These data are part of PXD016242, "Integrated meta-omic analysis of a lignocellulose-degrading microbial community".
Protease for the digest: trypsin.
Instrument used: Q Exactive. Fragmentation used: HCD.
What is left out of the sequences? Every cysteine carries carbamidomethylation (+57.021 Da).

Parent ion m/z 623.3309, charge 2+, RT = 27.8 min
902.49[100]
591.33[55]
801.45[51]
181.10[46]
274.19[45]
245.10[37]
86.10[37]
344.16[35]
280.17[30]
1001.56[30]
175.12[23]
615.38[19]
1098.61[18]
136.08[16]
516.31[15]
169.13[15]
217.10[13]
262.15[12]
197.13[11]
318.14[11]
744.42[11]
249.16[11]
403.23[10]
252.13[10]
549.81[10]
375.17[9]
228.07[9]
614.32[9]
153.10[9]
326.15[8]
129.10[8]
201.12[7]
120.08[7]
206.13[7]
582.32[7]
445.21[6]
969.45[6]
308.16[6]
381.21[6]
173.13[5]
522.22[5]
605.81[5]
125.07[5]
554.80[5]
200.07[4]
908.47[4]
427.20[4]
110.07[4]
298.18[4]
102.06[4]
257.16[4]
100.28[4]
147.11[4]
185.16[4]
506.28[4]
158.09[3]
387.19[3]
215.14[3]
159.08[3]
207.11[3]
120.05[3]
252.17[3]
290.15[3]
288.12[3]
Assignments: y1 +R = 175.12, y2 +V = 274.19, y3 +Q(+0.98) = 403.23, y4 +L = 516.31, y5 +V = 615.38, y6 +E = 744.42, y7 +G = 801.45, y8 +T = 902.49, y9 +V = 1001.56, y10 +P = 1098.61, y10++ = 549.81, b2 +M(+15.99)P = 245.10, b3 +V = 344.16, b4 +T = 445.21, y1-NH3 = 158.09, y2-NH3 = 257.16, b2-CH4SO = 181.10, b3-CH4SO = 280.17, b3-H2O = 326.15, b4-CH4SO = 381.21, b4-H2O = 427.20, b9-CH4SO = 908.47, a1 = 120.05, a2 = 217.10, precursor-CH4SO++ = 591.33, precursor-H2O++ = 614.32, internal TG = 159.08, internal PV-CO = 169.13, internal VT-CO = 173.13, internal PV = 197.13, internal VT = 201.12, internal TGE = 288.12, internal PVT = 298.18, internal VTGE = 387.19, immonium L/I = 86.10, immonium E = 102.06
What it could be:
* M(+15.99)PVTGEVLQ(+0.98)VR (confidence 0.99)
Mods: oxidation on M1 and deamidation on Q9 | Calculated monoisotopic mass: 1244.6435 Da | Precursor error: +3.0 ppm | Explained intensity: 79% | Neutral mass: 1244.647 Da | Residues whose order the peaks leave open: none